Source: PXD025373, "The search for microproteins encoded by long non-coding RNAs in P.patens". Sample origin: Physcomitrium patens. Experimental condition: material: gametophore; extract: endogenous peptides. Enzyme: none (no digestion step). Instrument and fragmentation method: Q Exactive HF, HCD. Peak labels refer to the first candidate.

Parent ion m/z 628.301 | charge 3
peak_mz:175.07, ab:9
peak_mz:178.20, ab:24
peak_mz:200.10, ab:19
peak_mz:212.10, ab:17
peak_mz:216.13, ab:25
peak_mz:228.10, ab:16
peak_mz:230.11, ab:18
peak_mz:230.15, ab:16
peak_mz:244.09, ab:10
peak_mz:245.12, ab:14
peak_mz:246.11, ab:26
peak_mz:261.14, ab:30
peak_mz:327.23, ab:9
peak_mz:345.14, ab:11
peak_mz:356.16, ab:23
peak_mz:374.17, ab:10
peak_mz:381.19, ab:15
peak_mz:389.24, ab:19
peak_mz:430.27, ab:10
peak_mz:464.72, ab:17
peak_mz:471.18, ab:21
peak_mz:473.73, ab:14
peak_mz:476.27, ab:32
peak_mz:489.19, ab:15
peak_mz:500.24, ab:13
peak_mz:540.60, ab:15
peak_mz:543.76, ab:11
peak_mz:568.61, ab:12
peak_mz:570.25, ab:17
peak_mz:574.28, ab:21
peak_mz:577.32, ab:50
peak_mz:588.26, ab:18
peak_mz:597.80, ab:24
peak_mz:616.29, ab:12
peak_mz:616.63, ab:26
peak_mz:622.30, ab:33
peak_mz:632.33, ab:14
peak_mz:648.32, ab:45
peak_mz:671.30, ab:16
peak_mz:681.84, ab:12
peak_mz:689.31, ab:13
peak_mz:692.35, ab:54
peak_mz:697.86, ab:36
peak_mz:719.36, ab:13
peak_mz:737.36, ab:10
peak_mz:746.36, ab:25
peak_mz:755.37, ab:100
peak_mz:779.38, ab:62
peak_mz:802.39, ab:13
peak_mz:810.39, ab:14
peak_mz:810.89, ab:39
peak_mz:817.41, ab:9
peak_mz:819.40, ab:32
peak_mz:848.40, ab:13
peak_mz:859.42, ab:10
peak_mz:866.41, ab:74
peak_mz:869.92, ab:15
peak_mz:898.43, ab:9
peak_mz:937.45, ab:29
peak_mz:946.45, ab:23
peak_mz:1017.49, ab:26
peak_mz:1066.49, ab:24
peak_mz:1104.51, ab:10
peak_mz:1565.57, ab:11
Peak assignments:
y2 +LE: 261.14
y3 +K: 389.24
y4 +S: 476.27
y5 +T: 577.32
y6 +D: 692.35
y7 +S: 779.38
y8 +S: 866.41
y9 +A: 937.45
y10 +E: 1066.49
y11²⁺ +K: 597.80
y12²⁺ +T: 648.32
y13²⁺ +V: 697.86
y14²⁺ +D: 755.37
y15²⁺ +Q: 819.40
y16²⁺ +T: 869.92
y17²⁺ +G: 898.43
b3 +SGT: 246.11
b4 +Q: 374.17
b5 +D: 489.19
b6 +V: 588.26
b7 +T: 689.31
b8 +K: 817.41
b9 +E: 946.45
b9²⁺: 473.73
b10 +A: 1017.49
b11 +S: 1104.51
y7-H2O²⁺: 381.19
y8-H2O: 848.40
y14-H2O²⁺: 746.36
y15-H2O²⁺: 810.39
y15-NH3²⁺: 810.89
b3-H2O: 228.10
b4-H2O: 356.16
b5-H2O: 471.18
b6-H2O: 570.25
b7-H2O: 671.30
b9-H2O²⁺: 464.72
b10-H2O²⁺: 500.24
b11-H2O²⁺: 543.76
b17-H2O²⁺: 859.42
precursor-H2O³⁺: 622.30
internal SS: 175.07
internal TQ-H2O: 212.10
internal SK: 216.13
internal TQ: 230.11
internal TK: 230.15
internal QD: 244.09
internal TQD: 345.14
internal TSKL: 430.27
Peptide: SGTQDVTKEASSDTSKLE
Confidence: very high
Modified residues: none
Chemical formula: C75H127N21O35
Monoisotopic mass: 1881.8803 Da
Intensity explained: 84%
Cleavages seen: 16 of 17
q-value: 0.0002
Species: Physcomitrium patens
Measured neutral mass: 1881.881 Da
Residues whose order the peaks leave open: L17-E18